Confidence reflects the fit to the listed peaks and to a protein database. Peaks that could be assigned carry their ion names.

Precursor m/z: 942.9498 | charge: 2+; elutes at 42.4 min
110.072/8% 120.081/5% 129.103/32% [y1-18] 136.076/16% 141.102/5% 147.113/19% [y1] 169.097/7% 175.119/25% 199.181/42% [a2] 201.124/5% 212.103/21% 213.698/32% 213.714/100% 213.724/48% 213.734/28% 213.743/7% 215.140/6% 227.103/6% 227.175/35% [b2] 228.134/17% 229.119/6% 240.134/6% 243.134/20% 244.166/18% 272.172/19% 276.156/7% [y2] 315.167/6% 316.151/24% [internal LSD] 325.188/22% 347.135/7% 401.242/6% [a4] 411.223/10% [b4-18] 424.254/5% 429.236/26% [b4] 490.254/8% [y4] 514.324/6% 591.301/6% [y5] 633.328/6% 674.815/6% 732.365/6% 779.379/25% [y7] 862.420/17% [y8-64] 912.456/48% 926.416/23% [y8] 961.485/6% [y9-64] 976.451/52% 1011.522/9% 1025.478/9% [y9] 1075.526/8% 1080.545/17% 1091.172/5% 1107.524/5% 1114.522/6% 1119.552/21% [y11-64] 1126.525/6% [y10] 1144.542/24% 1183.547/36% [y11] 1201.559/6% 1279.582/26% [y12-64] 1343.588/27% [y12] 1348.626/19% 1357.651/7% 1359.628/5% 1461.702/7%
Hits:
1) LLSDLC(cam)GTVM(ox)STTDVEK, 0.99
Molecular formula: C77H133N19O31S2
Calculated monoisotopic mass: 1883.8856 Da
Share of listed intensity explained: 37%
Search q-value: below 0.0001
Source protein: Programmed cell death protein 4 (PDCD4, Q53EL6)
Observed mass: 1883.885 Da
Order not fixed by the main ion series: S3-D4, S11-T12, D14-V15

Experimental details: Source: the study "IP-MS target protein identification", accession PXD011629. Experimental condition: material: SDS-PAGE gel band of immunoprecipitate; treatment: immunoprecipitation with monoclonal antibody; extract: antibody pull-down, in-gel digest. Digestion enzyme: trypsin. Fragmented using HCD.